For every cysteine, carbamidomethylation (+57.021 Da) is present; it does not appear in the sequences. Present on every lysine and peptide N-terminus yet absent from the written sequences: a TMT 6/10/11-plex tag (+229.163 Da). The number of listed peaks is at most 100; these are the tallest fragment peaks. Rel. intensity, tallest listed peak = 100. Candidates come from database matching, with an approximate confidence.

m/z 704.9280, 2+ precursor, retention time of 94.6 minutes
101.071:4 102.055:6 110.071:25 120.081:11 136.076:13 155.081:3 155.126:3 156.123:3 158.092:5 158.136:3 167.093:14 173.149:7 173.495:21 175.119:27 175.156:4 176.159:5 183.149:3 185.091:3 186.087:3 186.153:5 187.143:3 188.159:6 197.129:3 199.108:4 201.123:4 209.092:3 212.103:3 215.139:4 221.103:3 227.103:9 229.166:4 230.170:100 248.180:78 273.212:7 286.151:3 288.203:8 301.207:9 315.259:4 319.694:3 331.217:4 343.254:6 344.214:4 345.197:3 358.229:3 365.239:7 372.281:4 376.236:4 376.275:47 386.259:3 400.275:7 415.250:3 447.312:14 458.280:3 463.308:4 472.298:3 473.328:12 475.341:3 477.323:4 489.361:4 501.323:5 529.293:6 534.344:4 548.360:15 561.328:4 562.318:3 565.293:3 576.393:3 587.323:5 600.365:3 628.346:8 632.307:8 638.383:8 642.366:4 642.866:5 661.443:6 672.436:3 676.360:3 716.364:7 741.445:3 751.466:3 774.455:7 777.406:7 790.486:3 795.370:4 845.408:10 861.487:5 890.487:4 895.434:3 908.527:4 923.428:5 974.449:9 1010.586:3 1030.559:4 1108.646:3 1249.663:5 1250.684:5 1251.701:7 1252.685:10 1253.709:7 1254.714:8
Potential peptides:
1. AVTHLLQELR - 0.99
Modifications: only the fixed ones
Chemical formula: C60[13C]4H110N17[15N]O17
Theoretical neutral mass: 1407.8401 Da
Mass error: +1.0 ppm
Cleavages seen: 7 of 9
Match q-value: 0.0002
Measured neutral mass: 1407.841 Da
Order not shown by the fragments: L6-E8
Identified fragments: imm. Q = 101.071, imm. E = 102.055, imm. H = 110.071, y1-NH3 = 158.092, y1 = 175.119, whole tag = 230.170, a1 = 273.212, y2 = 288.203, b1 = 301.207, a2 = 372.281, b5++ = 376.236, b2 = 400.275, a3 = 473.328, b3 = 501.323, b8++ = 561.328, b4 = 638.383, b5 = 751.466, y7 = 908.527, y9 = 1108.646

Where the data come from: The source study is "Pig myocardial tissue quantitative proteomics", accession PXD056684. The sample was sourced from Sus scrofa domesticus. Recorded for this sample: strain: Large White; material: myocardial tissue. Digested with trypsin. Run on Orbitrap Fusion, fragmented with HCD.